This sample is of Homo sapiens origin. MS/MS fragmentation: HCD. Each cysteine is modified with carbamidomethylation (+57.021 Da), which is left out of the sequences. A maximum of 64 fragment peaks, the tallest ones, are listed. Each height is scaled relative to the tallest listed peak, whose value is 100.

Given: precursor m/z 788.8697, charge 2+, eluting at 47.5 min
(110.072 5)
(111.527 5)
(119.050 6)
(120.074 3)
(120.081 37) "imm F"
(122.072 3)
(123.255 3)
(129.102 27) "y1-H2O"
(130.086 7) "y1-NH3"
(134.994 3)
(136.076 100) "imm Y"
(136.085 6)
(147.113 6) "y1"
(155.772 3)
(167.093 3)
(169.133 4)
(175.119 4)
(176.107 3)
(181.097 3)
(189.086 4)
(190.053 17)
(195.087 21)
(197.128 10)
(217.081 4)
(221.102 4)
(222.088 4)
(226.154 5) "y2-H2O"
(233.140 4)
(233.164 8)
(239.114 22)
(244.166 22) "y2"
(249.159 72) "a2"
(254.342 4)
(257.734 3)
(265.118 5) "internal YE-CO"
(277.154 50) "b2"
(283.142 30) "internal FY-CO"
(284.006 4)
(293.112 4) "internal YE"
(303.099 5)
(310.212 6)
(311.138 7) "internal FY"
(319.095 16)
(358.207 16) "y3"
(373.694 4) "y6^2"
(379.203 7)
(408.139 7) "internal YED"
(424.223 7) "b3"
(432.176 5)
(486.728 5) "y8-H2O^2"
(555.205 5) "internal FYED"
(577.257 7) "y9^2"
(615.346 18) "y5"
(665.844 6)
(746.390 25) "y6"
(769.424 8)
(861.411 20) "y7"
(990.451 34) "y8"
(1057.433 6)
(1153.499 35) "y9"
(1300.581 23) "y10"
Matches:
- YLFYEDMKENPK (99%)
Precursor mass error: -2.0 ppm
Explained intensity: 72%
Cleavages seen: 9 of 11
Residues the ladder does not order: Y1-L2, K8-E9